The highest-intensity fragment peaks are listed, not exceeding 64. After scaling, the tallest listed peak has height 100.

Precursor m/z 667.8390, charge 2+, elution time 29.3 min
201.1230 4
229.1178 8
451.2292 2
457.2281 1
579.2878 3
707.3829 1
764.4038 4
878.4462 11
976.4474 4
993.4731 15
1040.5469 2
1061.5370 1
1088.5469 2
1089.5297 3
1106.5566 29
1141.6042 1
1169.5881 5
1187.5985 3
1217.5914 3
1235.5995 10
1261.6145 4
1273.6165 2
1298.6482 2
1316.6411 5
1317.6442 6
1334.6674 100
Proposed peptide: VEIDNGKQREF (0.99)
Modified residues: none
Elemental formula: C57H91N17O20
Calculated monoisotopic mass: 1333.6626 Da
Mass error: +0.6 ppm
Matched intensity: 90%
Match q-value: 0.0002
Protein: Prelamin-A/C (LMNA, P02545)
Location: 227-237
Organism: Homo sapiens
Measured neutral mass: 1333.663 Da
Order not shown by the fragments: none
Marked peaks: 201.1230 is a2 | 229.1178 is b2 | 451.2292 is y3 | 457.2281 is b4 | 579.2878 is y4 | 707.3829 is y5 | 764.4038 is y6 | 878.4462 is y7 | 976.4474 is y8-NH3 | 993.4731 is y8 | 1040.5469 is b9 | 1088.5469 is y9-H2O | 1089.5297 is y9-NH3 | 1106.5566 is y9 | 1169.5881 is b10 | 1217.5914 is y10-H2O | 1235.5995 is y10 | 1334.6674 is parent

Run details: organism=Homo sapiens. Cells lysed, HLA-I complexes immunoprecipitated with W6/32, peptides acid-eluted, RP-HPLC fractionated (odd/even pools without beta2-microglobulin), label-free LC-MS/MS on Orbitrap Fusion Lumos with de novo sequencing. The sample: strain: C8166; material: T cell line cells; treatment: uninfected; extract: HLA class I-bound peptides (W6/32 immunoprecipitation). Data were acquired on peptides that had not been treated with a protease. Which instrument? Orbitrap Fusion Lumos.